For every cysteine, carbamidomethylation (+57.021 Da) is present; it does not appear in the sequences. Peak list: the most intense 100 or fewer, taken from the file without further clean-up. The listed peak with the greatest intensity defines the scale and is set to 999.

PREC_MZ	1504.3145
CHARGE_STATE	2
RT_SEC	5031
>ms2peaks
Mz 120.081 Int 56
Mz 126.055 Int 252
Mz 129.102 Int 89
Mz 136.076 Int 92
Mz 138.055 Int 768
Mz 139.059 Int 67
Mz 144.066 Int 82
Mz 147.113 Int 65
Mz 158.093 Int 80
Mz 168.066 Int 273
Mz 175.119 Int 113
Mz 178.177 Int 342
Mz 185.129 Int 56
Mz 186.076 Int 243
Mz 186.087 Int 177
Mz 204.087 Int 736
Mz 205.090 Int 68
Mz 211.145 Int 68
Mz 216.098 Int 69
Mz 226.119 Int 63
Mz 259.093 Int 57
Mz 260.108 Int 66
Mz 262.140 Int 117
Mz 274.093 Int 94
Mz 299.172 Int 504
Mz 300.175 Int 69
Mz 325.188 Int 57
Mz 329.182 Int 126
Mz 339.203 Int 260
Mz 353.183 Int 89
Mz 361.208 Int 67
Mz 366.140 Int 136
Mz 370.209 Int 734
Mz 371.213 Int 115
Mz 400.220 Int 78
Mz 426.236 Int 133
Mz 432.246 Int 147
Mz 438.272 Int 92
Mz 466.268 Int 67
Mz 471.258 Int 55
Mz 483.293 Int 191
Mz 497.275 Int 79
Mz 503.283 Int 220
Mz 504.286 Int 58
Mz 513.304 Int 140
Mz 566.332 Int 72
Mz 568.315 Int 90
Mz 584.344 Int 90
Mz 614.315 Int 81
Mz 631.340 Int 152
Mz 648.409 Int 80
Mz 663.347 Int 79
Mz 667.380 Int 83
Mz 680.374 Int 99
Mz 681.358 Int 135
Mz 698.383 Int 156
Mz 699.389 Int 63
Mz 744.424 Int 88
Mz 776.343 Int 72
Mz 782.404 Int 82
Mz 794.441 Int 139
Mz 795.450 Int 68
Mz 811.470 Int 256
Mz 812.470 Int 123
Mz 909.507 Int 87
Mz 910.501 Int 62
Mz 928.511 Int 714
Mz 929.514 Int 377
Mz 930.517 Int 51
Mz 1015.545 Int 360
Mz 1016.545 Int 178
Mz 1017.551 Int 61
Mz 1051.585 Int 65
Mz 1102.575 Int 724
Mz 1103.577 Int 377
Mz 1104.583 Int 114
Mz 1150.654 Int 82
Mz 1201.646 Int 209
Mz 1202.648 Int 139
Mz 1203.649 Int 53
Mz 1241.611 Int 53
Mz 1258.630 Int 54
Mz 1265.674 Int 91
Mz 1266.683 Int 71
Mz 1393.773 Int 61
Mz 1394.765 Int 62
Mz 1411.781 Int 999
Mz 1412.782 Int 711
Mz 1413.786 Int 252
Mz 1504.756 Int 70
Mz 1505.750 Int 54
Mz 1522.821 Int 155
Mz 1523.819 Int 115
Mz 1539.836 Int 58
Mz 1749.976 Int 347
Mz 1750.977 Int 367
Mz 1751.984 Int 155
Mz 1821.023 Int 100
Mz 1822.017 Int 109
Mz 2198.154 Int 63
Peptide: NAIAITNISSSDAPLQPLVSSPSLQAAVDK, 99%
Mods: none | Formula: C130H219N35O46 | Theoretical neutral mass: 3006.5873 Da | Explained intensity: 72% | Bond coverage: 22 of 29 | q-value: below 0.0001 | Species: Homo sapiens | Order not shown by the fragments: N1-A2, S9-D12, P14-L15, P17-L18, P22-S23
Fragment matches: y1 = 147.113 | y2 = 262.140 | y3 = 361.208 | y4 = 432.246 | y5 = 503.283 | y6 = 631.340 | y7 = 744.424 | y9 = 928.511 | y10 = 1015.545 | y11 = 1102.575 | y12 = 1201.646 | y14 = 1411.781 | y15 = 1539.836 | y17 = 1749.976 | y18 = 1821.023 | b2 = 186.087 | b3 = 299.172 | b4 = 370.209 | b5 = 483.293 | b6 = 584.344 | b7 = 698.383 | b8 = 811.470 | b13 = 1258.630 | y1-H2O = 129.102 | y6-NH3 = 614.315 | y14-H2O = 1393.773 | y14-NH3 = 1394.765 | y15-NH3 = 1522.821 | b4-NH3 = 353.183 | b5-NH3 = 466.268 | b6-H2O = 566.332 | b7-H2O = 680.374 | b7-NH3 = 681.358 | b8-NH3 = 794.441 | b13-NH3 = 1241.611 | a2 = 158.093 | AI internal = 185.129 | PL internal = 211.145 | TN internal = 216.098 | QP internal = 226.119 | ITN internal = 329.182 | PLQ internal = 339.203 | AITN internal = 400.220 | PSLQ internal = 426.236 | QPLV internal = 438.272 | PSLQA internal = 497.275 | PLQPLV internal = 648.409 | b3 isotope = 300.175 | b4 isotope = 371.213 | y5 isotope = 504.286 | b7 isotope = 699.389 | b8-NH3 isotope = 795.450 | b8 isotope = 812.470 | y9 isotope = 929.514 | y9 2nd isotope = 930.517 | y10 isotope = 1016.545 | y10 2nd isotope = 1017.551 | y11 isotope = 1103.577 | y11 2nd isotope = 1104.583 | y12 isotope = 1202.648 | y12 2nd isotope = 1203.649 | y14 isotope = 1412.782 | y14 2nd isotope = 1413.786 | y15-NH3 isotope = 1523.819 | y17 isotope = 1750.977 | y17 2nd isotope = 1751.984 | y18 isotope = 1822.017

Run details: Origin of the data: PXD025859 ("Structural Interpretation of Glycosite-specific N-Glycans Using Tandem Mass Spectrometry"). Digestion enzyme: trypsin. MS/MS on Orbitrap Fusion Lumos, fragmentation by HCD.